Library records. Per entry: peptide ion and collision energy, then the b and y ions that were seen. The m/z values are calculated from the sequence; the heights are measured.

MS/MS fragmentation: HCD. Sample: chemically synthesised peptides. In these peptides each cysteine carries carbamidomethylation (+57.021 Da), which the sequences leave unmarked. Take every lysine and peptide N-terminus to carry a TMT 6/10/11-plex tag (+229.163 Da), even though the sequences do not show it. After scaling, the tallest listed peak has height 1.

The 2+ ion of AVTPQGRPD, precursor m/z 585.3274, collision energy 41
BEGIN PEAKS
501.323(1.000) <b_3>
231.098(0.610) <y_2>
400.276(0.510) <b_2>
301.207(0.480) <b_1>
470.282(0.370) <b_7++>
669.331(0.340) <y_6>
869.448(0.230) <y_8>
770.379(0.160) <y_7>
783.456(0.130) <b_6>
518.809(0.080) <b_8++>
444.220(0.060) <y_4>
387.199(0.030) <y_3>
335.169(0.020) <y_6++>
572.279(0.020) <y_5>
END PEAKS

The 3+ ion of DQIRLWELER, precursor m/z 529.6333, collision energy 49
BEGIN PEAKS
175.119(1.000) <y_1>
345.197(0.750) <b_1>
473.256(0.670) <b_2>
417.246(0.260) <y_3>
586.340(0.200) <b_3>
371.724(0.190) <b_4++>
546.288(0.120) <y_4>
732.367(0.120) <y_5>
304.162(0.100) <y_2>
521.306(0.070) <b_6++>
845.452(0.070) <y_6>
585.827(0.050) <b_7++>
1041.604(0.010) <b_6>
END PEAKS

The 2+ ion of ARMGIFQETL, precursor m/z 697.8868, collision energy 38
BEGIN PEAKS
581.816(1.000) <b_8++>
517.294(0.720) <b_7++>
632.339(0.380) <b_9++>
233.150(0.350) <y_2>
453.265(0.240) <b_6++>
132.102(0.190) <y_1>
905.523(0.180) <b_6>
1033.581(0.160) <b_7>
758.454(0.130) <b_5>
1162.624(0.110) <b_8>
301.207(0.060) <b_1>
379.731(0.060) <b_5++>
457.308(0.060) <b_2>
645.370(0.030) <b_4>
END PEAKS

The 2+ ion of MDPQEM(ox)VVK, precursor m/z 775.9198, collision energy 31
BEGIN PEAKS
476.238(1.000) <b_2>
1075.602(0.260) <y_7>
376.276(0.180) <y_1>
361.211(0.110) <b_1>
475.344(0.100) <y_2>
830.392(0.080) <b_5>
574.413(0.060) <y_3>
538.305(0.030) <y_7++>
721.448(0.030) <y_4>
1175.564(0.030) <b_8>
1190.629(0.030) <y_8>
850.491(0.020) <y_5>
977.427(0.020) <b_6>
END PEAKS